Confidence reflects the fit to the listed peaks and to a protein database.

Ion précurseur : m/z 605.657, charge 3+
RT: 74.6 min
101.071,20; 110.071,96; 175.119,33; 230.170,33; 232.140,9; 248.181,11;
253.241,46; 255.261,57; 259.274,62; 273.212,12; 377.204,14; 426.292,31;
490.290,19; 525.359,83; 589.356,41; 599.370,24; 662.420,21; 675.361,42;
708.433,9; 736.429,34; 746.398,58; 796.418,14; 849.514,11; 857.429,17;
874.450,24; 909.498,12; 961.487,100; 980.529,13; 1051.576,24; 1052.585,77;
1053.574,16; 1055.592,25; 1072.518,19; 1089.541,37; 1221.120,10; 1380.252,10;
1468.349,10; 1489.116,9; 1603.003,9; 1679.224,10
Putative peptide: (tmt)-M(ox)LVHQSQAGC(cam)IIGR, 99%
Mods: a TMT 6/10/11-plex tag on the N-terminus, oxidation on M1 and carbamidomethylation on C10 | Elemental formula: C73[13C]4H132N23[15N]O22S2 | Calculated monoisotopic mass: 1813.9494 Da | Intensity explained: 58% | Cleavages seen: 10 of 13
Peak annotations:
961.49 y9
110.07 imm H
525.36 b3-CH4SO
746.40 y7
675.36 y6
589.36 b3
1089.54 y10
175.12 y1
230.17 whole tag
426.29 b2-CH4SO
874.45 y8
662.42 b4-CH4SO
101.07 imm Q
490.29 b2
1072.52 y10-NH3
857.43 y8-NH3
377.20 b1
232.14 y2

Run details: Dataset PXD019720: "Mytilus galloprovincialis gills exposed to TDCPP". The biological material was derived from Mytilus galloprovincialis. Proteolysis was carried out with trypsin. Acquired on LTQ Orbitrap Elite.